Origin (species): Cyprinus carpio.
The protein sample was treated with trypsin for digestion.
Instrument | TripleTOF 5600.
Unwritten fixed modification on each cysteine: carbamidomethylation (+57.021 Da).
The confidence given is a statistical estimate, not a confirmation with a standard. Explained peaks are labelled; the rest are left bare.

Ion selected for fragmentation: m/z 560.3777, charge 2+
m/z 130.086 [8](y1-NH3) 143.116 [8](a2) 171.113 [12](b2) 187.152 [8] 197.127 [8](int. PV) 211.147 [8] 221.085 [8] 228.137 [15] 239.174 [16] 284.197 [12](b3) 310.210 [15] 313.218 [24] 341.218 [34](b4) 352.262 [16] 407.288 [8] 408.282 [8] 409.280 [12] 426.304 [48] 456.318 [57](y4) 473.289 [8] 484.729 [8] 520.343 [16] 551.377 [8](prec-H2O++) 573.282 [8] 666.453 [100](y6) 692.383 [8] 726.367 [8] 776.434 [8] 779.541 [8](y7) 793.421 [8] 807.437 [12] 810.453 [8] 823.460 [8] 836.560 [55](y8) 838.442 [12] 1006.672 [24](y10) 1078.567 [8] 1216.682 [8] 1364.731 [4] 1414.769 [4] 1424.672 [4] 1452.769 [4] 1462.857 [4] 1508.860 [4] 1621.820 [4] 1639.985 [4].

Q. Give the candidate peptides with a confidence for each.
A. LGLGIPLPVLK
Estimated confidence: secure

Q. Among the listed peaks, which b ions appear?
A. b2, b3 and b4.

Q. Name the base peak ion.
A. Ion y6 is the peak at m/z 666.453: the last 6 residues (PLPVLK), charge 1+.